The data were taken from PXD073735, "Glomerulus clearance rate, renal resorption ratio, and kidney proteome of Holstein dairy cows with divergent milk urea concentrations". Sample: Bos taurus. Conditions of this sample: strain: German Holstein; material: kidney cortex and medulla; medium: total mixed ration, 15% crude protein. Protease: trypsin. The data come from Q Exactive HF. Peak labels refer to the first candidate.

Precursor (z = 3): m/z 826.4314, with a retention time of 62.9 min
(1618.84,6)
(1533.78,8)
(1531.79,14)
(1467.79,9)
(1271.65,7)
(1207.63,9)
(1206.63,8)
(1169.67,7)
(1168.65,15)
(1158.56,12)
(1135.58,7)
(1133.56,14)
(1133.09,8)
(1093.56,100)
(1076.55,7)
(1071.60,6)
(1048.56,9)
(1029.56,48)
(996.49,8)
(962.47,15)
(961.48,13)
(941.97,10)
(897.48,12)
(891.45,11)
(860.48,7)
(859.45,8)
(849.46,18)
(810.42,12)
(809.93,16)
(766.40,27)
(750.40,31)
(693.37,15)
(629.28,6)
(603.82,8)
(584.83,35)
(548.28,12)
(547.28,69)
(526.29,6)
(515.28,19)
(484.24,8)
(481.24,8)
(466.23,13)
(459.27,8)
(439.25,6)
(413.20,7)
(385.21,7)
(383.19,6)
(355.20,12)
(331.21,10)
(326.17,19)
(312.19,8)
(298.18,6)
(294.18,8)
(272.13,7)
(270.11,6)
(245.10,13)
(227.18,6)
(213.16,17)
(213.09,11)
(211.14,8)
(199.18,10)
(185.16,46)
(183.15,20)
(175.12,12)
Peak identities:
175.12: y1+ +R
331.21: y3+ +GV
459.27: y4+ +Q
693.37: y6+ +PH
750.40: y7+ +G
849.46: y8+ +V
996.49: y9+ +M(+15.99)
1093.56: y10+ +P
547.28: y10++
1206.63: y11+ +L
603.82: y11++
1531.79: y14+ +PDI
766.40: y14++
1618.84: y15+ +S
809.93: y15++
891.45: y16++ +Y
941.97: y17++ +T
1133.09: y21++
213.16: b2+ +IV
385.21: b4+ +N(+0.98)G
859.45: b8+
1158.56: b11+ +SPD
1271.65: b12+ +I
1029.56: y10-CH4SO+
1076.55: y10-NH3+
515.28: y10-CH4SO++
185.16: a2+
183.15: int PI-CO
199.18: int IL-CO
211.14: int PI
213.09: int PD
227.18: int IL
245.10: int PM(+15.99)
270.11: int N(+0.98)GP
272.13: int VN(+0.98)G
294.18: int PIT-H2O
312.19: int PIT
326.17: int PDI
383.19: int N(+0.98)GPI
413.20: int SPDI
1207.63: y11+ isotope
Best candidate: IVN(+0.98)GPITYSPDILPM(+15.99)VGPHQGVR
Reliability: 95%
Modified residues: deamidation on N3 and oxidation on M15 | Error: -2.4 ppm | Share of listed intensity explained: 74% | Source protein: Dimethylglycine dehydrogenase (DMGDH, F1MDJ6) | Residues: 367-389 | Species: Bos taurus | Neutral mass: 2476.272 Da